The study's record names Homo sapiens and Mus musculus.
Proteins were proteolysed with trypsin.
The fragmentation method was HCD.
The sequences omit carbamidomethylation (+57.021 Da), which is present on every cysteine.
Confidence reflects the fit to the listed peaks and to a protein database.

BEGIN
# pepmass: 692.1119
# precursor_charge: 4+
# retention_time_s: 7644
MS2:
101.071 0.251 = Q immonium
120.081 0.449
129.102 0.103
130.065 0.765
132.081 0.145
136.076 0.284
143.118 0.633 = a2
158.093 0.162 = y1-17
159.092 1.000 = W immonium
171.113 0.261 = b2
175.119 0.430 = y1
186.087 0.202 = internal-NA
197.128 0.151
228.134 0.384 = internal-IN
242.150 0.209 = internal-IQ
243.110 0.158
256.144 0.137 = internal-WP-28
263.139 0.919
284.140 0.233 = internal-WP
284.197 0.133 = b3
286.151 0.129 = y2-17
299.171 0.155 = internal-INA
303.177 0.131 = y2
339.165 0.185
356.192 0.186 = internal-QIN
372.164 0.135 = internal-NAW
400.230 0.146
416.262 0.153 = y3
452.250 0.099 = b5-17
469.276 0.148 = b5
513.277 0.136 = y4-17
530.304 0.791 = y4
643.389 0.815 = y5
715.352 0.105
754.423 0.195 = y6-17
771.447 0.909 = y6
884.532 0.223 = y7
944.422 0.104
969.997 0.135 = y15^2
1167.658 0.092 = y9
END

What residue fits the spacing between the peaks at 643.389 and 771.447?
Subtraction gives 128.058, which matches the residue mass of glutamine (Q) (128.059).

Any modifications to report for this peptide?
No reportable modification.

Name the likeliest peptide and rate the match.
#1 GLINAWTAAENDRWPWIQINLQR (prob. 0.99)

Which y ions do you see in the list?
y1, y2, y3, y4, y5, y6, y7, y9 and y15.

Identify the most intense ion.
The signal at m/z 159.092 corresponds to W immonium, namely the immonium ion of tryptophan.

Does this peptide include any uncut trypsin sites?
It contains 1, located after R13.

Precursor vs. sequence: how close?
Calc. m/z 692.1122, error -0.5 ppm.